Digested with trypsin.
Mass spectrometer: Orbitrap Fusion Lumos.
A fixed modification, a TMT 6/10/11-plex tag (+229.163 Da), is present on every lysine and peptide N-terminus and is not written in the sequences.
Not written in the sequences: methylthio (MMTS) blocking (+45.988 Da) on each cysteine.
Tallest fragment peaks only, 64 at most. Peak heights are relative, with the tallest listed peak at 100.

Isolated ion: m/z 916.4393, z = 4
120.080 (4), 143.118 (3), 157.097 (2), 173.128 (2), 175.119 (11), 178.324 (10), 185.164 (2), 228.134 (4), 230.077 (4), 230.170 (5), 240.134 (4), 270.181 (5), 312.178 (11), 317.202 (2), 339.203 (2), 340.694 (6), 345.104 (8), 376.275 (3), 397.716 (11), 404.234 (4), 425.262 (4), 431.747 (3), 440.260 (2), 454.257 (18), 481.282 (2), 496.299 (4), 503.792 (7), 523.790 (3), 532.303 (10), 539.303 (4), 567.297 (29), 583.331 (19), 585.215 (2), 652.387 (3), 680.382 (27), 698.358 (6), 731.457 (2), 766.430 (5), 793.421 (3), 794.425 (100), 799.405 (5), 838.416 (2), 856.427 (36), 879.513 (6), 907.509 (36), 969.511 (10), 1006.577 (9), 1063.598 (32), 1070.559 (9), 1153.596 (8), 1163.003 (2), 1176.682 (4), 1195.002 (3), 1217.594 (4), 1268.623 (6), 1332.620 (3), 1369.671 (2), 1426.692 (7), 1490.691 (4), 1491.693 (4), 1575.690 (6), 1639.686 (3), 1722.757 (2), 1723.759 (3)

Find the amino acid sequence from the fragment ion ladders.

Precursor (4+) at m/z 916.4393: neutral mass 3661.728 Da.

Series: y; read from: C-terminus; start: water plus a proton (19.018):
y1 175.119: +156.101 = R
y2 312.178: +137.059 = H
y3 425.262: +113.084 = L/I
y4 496.299: +71.037 = A
y5 583.331: +87.032 = S
y6 698.358: +115.027 = D
y7 799.405: +101.047 = T
y8 856.427: +57.022 = G
y9 969.511: +113.084 = L/I
y10 1070.559: +101.048 = T
y11 1217.594: +147.035 = M(+15.99)
y12 1332.620: +115.026 = D
y14 1490.691: +158.071 = a gap that fits A + S, or G + T (order open)
y15 1639.686: +148.995 = C(+45.99)
Last y ion to MH+: 2023.05 = a gap (residues unknown)

b ions: N-terminus first, starting mass one proton (1.007):
b1 317.202: +316.195 = S with the terminal +229.16
b2 404.234: +87.032 = S
b3 567.297: +163.063 = Y
b4 680.382: +113.085 = L/I
b5 794.425: +114.043 = N
b6 907.509: +113.084 = L/I
b7 1006.577: +99.068 = V
b8 1063.598: +57.021 = G
b9 1176.682: +113.084 = L/I

From b 1176.682, y 1639.686 and the neutral mass: 847.37 = a gap (residues unknown)

Partial sequence: SSYLNLVGL<847.37>C<158.071>DM(+15.99)TLGTDSALHR. I and L are not distinguished.

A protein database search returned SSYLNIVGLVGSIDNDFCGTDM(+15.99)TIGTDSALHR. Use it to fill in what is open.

847.37: VGSIDNDF, 847.371 by calculation
158.071: GT, 158.069 by calculation
Peptide mass: 3661.727 Da (calculated).

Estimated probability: 99%
Assignments: 794.425 b5, 856.427 y8, 907.509 b6, 1063.598 b8, 567.297 b3, 680.382 b4, 583.331 y5, 175.119 y1, 312.178 y2, 969.511 y9, 1006.577 b7, 1070.559 y10, 1153.596 y11-CH4SO, 345.104 internal DND, 1426.692 y14-CH4SO, 698.358 y6, 1268.623 y12-CH4SO, 879.513 a6, 1575.690 y15-CH4SO, 230.170 intact tag, 270.181 internal IVG, 766.430 a5, 799.405 y7, 120.080 immonium F, 496.299 y4, 1491.693 y14 isotope, 1490.691 y14, 1176.682 b9, 228.134 internal LN, 425.262 y3, 1217.594 y11, 230.077 internal DN, 404.234 b2, 539.303 a3, 1639.686 y15, 652.387 a4, 1332.620 y12, 1723.759 y16-CH4SO isotope, 1369.671 y13-CH4SO, 1722.757 y16-CH4SO, 317.202 b1, 838.416 y8-H2O, 157.097 internal VG